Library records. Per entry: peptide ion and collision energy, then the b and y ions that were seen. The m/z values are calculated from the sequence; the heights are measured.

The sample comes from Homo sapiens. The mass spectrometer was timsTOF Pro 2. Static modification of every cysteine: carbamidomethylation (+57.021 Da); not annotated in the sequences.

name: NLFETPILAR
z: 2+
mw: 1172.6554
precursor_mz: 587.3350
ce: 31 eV
msms:
  228.134: 0.394  # b(2)+
  246.156: 0.146  # y(2)+
  359.240: 0.141  # y(3)+
  375.203: 0.338  # b(3)+
  472.324: 0.217  # y(4)+
  504.245: 0.323  # b(4)+
  569.377: 0.712  # y(5)+
  605.293: 0.318  # b(5)+
  670.425: 0.475  # y(6)+
  799.467: 0.732  # y(7)+
  815.430: 0.258  # b(7)+
  928.514: 0.268  # b(8)+
  946.536: 1.000  # y(8)+

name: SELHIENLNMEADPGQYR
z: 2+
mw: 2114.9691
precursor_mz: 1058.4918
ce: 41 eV
msms:
  467.225: 1.000  # b(4)+
  580.309: 0.407  # b(5)+
  620.315: 0.458  # y(5)+
  709.352: 0.220  # b(6)+
  823.394: 0.313  # b(7)+
  935.422: 0.407  # y(8)+
  1050.521: 0.390  # b(9)+
  1066.462: 0.305  # y(9)+
  1180.505: 0.085  # y(10)+
  1181.562: 0.220  # b(10)+
  1293.589: 0.085  # y(11)+
  1381.642: 0.313  # b(12)+
  1496.669: 0.491  # b(13)+

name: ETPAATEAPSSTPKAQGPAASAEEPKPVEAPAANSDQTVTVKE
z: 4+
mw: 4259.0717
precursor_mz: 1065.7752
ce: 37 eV
msms:
  276.155: 0.532  # y(2)+
  375.224: 0.158  # y(3)+
  399.187: 0.194  # b(4)+
  470.225: 0.353  # b(5)+
  476.271: 0.719  # y(4)+
  571.272: 0.885  # b(6)+
  575.340: 0.266  # y(5)+
  676.388: 0.302  # y(6)+
  680.341: 0.511  # y(13)++
  700.315: 0.302  # b(7)+
  771.352: 0.525  # b(8)+
  812.894: 0.360  # b(17)++
  919.473: 0.439  # y(8)+
  942.489: 0.475  # y(18)++
  991.015: 0.367  # y(19)++
  1006.505: 0.597  # y(9)+
  1055.537: 0.388  # y(20)++
  1120.548: 0.388  # y(10)+
  1189.061: 0.396  # b(25)++
  1191.585: 0.173  # y(11)+
  1199.093: 0.597  # y(23)++
  1234.611: 0.388  # y(24)++
  1262.622: 0.561  # y(12)+
  1318.656: 1.000  # y(26)++
  1359.675: 0.669  # y(13)+
  1451.209: 0.288  # b(30)++

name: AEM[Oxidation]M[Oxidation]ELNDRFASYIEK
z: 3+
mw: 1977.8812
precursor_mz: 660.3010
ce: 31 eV
msms:
  348.122: 1.000  # b(3)+
  507.274: 0.860  # y(8)++
  561.731: 0.626  # b(9)++
  624.200: 0.093  # b(5)+
  635.266: 0.664  # b(10)++
  678.351: 0.720  # y(11)++
  737.284: 0.402  # b(6)+
  742.873: 0.234  # y(12)++
  795.832: 0.514  # b(13)++
  816.390: 0.477  # y(13)++
  889.908: 0.766  # y(14)++
  954.429: 0.626  # y(15)++
  966.354: 1.000  # b(8)+
  1340.561: 0.570  # b(11)+

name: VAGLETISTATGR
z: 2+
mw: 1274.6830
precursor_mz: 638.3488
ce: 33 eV
msms:
  228.134: 0.084  # b(3)+
  333.188: 0.102  # y(3)+
  341.218: 0.172  # b(4)+
  404.225: 0.245  # y(4)+
  470.261: 0.169  # b(5)+
  505.273: 0.307  # y(5)+
  571.309: 0.149  # b(6)+
  592.305: 0.614  # y(6)+
  684.393: 0.147  # b(7)+
  705.389: 0.419  # y(7)+
  771.425: 0.065  # b(8)+
  806.437: 1.000  # y(8)+
  872.472: 0.040  # b(9)+
  935.479: 0.583  # y(9)+
  943.509: 0.050  # b(10)+
  1048.563: 0.073  # y(10)+
  1105.585: 0.291  # y(11)+
  1176.622: 0.163  # y(12)+

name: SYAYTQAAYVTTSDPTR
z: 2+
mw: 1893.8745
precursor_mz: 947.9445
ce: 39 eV
msms:
  251.103: 0.306  # b(2)+
  322.140: 0.894  # b(3)+
  373.219: 1.000  # y(3)+
  485.203: 0.400  # b(4)+
  488.246: 0.729  # y(4)+
  575.278: 0.612  # y(5)+
  586.251: 0.612  # b(5)+
  676.326: 0.329  # y(6)+
  714.309: 0.588  # b(6)+
  777.374: 0.800  # y(7)+
  785.346: 0.306  # b(7)+
  856.384: 1.000  # b(8)+
  876.442: 0.506  # y(8)+
  1019.447: 0.271  # b(9)+
  1039.505: 0.259  # y(9)+
  1110.543: 0.259  # y(10)+
  1219.563: 0.929  # b(11)+
  1309.638: 0.494  # y(12)+

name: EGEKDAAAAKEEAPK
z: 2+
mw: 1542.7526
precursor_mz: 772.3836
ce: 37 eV
msms:
  244.166: 0.123  # y(2)+
  315.203: 0.593  # y(3)+
  316.114: 0.395  # b(3)+
  444.245: 0.531  # y(4)+
  559.236: 1.000  # b(5)+
  573.288: 0.605  # y(5)+
  630.273: 0.617  # b(6)+
  701.310: 0.420  # b(7)+
  701.383: 0.642  # y(6)+
  772.347: 0.741  # b(8)+
  772.420: 0.296  # y(7)+
  843.384: 0.531  # b(9)+
  843.457: 0.407  # y(8)+
  914.494: 0.519  # y(9)+
  971.479: 0.271  # b(10)+
  985.531: 0.704  # y(10)+
  1100.522: 0.568  # b(11)+
  1100.558: 0.741  # y(11)+
  1228.653: 0.901  # y(12)+
  1229.564: 0.123  # b(12)+
  1300.602: 0.531  # b(13)+

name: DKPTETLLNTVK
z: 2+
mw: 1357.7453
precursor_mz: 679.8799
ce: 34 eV
msms:
  244.129: 0.417  # b(2)+
  246.181: 0.323  # y(2)+
  347.229: 0.402  # y(3)+
  442.230: 0.394  # b(4)+
  461.272: 0.181  # y(4)+
  571.272: 0.315  # b(5)+
  574.356: 0.425  # y(5)+
  672.320: 0.197  # b(6)+
  687.440: 0.236  # y(6)+
  785.404: 0.480  # b(7)+
  788.488: 0.708  # y(7)+
  898.488: 0.220  # b(8)+
  917.530: 0.457  # y(8)+
  1012.531: 0.512  # b(9)+
  1018.578: 0.575  # y(9)+
  1113.579: 0.244  # b(10)+
  1115.631: 1.000  # y(10)+
  1212.647: 0.339  # b(11)+

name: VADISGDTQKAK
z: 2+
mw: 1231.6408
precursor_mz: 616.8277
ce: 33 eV
msms:
  286.140: 0.377  # b(3)+
  346.245: 0.377  # y(3)+
  399.224: 0.372  # b(4)+
  474.303: 0.319  # y(4)+
  575.351: 0.101  # y(5)+
  658.304: 0.232  # b(7)+
  690.378: 0.222  # y(6)+
  747.400: 0.584  # y(7)+
  759.352: 0.097  # b(8)+
  834.432: 1.000  # y(8)+
  947.516: 0.309  # y(9)+
  1062.543: 0.536  # y(10)+
  1086.543: 0.208  # b(11)+
  1133.580: 0.126  # y(11)+

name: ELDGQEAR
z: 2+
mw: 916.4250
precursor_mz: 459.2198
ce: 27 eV
msms:
  246.156: 1.000  # y(2)+
  375.199: 0.442  # y(3)+
  503.257: 0.947  # y(4)+
  543.241: 0.453  # b(5)+
  560.279: 0.979  # y(5)+
  672.284: 0.263  # b(6)+
  675.306: 0.610  # y(6)+
  788.390: 0.474  # y(7)+

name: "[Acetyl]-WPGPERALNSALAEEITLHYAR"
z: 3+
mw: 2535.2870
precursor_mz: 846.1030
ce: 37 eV
msms:
  229.097: 0.297  # b(1)+
  326.150: 0.050  # b(2)+
  383.171: 0.324  # b(3)+
  437.251: 0.045  # y(7)++
  480.224: 0.279  # b(4)+
  658.354: 0.356  # y(11)++
  659.362: 0.270  # y(5)+
  703.365: 0.374  # b(13)++
  737.388: 0.108  # y(13)++
  949.489: 0.045  # b(8)+
  964.521: 0.406  # y(17)++
  1077.569: 0.126  # y(19)++
  1106.079: 0.383  # y(20)++
  1131.579: 0.189  # y(9)+
  1154.606: 1.000  # y(21)++